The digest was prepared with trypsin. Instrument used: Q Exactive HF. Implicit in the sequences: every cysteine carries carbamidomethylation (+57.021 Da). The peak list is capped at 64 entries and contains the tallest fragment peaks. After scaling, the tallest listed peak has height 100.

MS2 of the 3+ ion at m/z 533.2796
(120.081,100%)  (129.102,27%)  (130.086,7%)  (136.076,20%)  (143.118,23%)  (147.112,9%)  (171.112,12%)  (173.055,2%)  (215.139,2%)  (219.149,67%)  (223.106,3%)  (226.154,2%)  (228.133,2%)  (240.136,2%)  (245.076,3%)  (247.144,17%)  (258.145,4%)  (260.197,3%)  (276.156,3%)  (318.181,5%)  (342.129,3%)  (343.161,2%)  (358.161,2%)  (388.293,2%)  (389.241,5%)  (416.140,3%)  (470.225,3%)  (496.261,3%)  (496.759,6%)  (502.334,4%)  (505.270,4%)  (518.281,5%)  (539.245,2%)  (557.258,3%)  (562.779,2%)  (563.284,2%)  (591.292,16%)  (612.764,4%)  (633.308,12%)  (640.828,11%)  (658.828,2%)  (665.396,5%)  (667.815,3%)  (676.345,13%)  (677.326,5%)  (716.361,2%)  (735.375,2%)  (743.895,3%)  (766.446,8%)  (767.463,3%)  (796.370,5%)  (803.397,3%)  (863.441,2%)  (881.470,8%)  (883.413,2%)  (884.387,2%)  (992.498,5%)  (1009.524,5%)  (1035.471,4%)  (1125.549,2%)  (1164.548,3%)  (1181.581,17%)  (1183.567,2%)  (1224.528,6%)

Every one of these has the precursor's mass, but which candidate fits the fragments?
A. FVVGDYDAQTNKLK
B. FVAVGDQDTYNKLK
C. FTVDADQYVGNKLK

Final answer: B, FVAVGDQDTYNKLK. b and y ions matched: 6 for A, 16 for B and 4 for C.

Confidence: secure, 99%
Peaks accounted for:
147.112,y1
260.197,y2
388.293,y3
502.334,y4
665.396,y5
766.446,y6
881.470,y7
1009.524,y8
505.270,y8 2+
562.779,y9 2+
1181.581,y10
591.292,y10 2+
640.828,y11 2+
676.345,y12 2+
247.144,b2
318.181,b3
129.102,y1-H2O
130.086,y1-NH3
992.498,y8-NH3
496.261,y8-H2O 2+
496.759,y8-NH3 2+
1164.548,y10-NH3
219.149,a2
143.118,internal VA-CO
171.112,internal VA
173.055,internal GD
228.133,internal AVG
343.161,internal AVGD
416.140,internal GDQD
120.081,F immonium
136.076,Y immonium
563.284,y9 2+ isotope
Probably co-isolated: FVKPEDSYDELEK, 3+, precursor 533.59. Ions: y2 276.156, y3 389.241, y4 518.281, y5 633.308, b6 716.361, y6 796.370, b7 803.397, y10 1224.528